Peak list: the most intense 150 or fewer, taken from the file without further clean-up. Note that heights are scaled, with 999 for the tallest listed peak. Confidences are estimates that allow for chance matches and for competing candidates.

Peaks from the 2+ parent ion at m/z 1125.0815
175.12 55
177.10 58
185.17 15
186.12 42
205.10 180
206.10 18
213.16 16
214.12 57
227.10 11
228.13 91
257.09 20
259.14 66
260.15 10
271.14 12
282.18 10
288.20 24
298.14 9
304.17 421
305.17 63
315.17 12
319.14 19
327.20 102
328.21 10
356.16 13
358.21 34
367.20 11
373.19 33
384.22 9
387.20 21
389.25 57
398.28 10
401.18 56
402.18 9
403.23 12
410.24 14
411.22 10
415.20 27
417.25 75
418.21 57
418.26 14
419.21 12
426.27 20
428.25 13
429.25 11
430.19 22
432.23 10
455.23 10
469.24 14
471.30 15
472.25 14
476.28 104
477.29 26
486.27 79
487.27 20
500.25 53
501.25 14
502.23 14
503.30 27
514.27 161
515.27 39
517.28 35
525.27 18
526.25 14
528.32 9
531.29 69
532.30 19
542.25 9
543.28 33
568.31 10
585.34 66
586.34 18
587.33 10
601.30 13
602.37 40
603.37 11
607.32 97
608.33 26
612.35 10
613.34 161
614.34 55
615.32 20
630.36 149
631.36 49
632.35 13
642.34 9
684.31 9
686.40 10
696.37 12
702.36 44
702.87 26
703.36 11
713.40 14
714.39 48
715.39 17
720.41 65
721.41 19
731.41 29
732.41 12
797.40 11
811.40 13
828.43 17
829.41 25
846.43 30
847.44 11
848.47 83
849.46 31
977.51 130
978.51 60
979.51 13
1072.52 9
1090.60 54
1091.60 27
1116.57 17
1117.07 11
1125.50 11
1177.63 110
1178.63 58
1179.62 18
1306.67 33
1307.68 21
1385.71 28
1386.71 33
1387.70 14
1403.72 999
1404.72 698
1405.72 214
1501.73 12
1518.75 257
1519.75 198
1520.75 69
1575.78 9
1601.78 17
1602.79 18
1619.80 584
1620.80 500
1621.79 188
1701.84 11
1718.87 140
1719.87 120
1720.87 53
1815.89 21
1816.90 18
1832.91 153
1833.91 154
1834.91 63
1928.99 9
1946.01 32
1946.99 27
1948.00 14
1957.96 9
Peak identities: y1 (175.12), y2 (288.20), y3 (389.25), y4 (476.28), y5 (607.32), y6 (720.41), y7 (848.47), y8 (977.51), y9 (1090.60), y10 (1177.63), y11 (1306.67), y12 (1403.72), y12^2+ (702.36), y13 (1518.75), y14 (1619.80), y15 (1718.87), y16 (1832.91), y17 (1946.01), b2 (205.10), b3 (304.17), b4 (417.25), b5 (531.29), b6 (630.36), b7 (731.41), b8 (846.43), b10 (1072.52), y12-18 (1385.71), y12-17 (1386.71), y13-17 (1501.73), y14-18 (1601.78), y15-17 (1701.84), y16-17 (1815.89), b5-17 (514.27), b6-18 (612.35), b6-17 (613.34), b7-18 (713.40), b7-17 (714.39), b8-18 (828.43), b8-17 (829.41), a2 (177.10), a5 (503.30), a6 (602.37), p-17^2+ (1116.57), int(VL-28) (185.17), int(NV-28) (186.12), int(VL) (213.16), int(NV) (214.12), int(PE) (227.10), int(LN) (228.13), int(NVT) (315.17), int(VLN) (327.20), int(QLM) (373.19), int(VLNV) (426.27), int(LNVT) (428.25), int(NVTD) (430.19), int(EQLM) (502.23), int(PESIEQ) (684.31), b2 iso1 (206.10), b3 iso1 (305.17), int(VLN) iso1 (328.21), b4 iso1 (418.26), y4 iso1 (477.29), b5-17 iso1 (515.27), b5 iso1 (532.30), a6 iso1 (603.37), y5 iso1 (608.33), b6-17 iso1 (614.34), b6 iso1 (631.36), y12^2+ iso1 (702.87), y12^2+ iso2 (703.36), b7-17 iso1 (715.39), y6 iso1 (721.41), b7 iso1 (732.41), b8 iso1 (847.44), y7 iso1 (849.46), y8 iso1 (978.51), y8 iso2 (979.51), y9 iso1 (1091.60), p-17^2+ iso1 (1117.07), y10 iso1 (1178.63), y10 iso2 (1179.62), y11 iso1 (1307.68), y12-17 iso1 (1387.70), y12 iso1 (1404.72), y12 iso2 (1405.72), y13 iso1 (1519.75), y13 iso2 (1520.75), y14-18 iso1 (1602.79), y14 iso1 (1620.80), y14 iso2 (1621.79), y15 iso1 (1719.87), y15 iso2 (1720.87), y16-17 iso1 (1816.90), y16 iso1 (1833.91), y16 iso2 (1834.91), y17 iso1 (1946.99), y17 iso2 (1948.00)
Possible peptides: {"GFVLNVTDPESIEQLMSTIR": "very strong, 99%"}
Modified residues: none; Formula: C98H161N25O33S; Calculated mass: 2248.1409 Da; Precursor error: +3.3 ppm; Bonds covered: 18 of 19; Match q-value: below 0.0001; Organism: Photorhabdus laumondii

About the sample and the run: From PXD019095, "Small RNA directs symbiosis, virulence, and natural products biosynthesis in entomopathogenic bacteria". The sample derives from Photorhabdus laumondii. Digestion of the proteins employed trypsin. The peptides were measured on Q Exactive.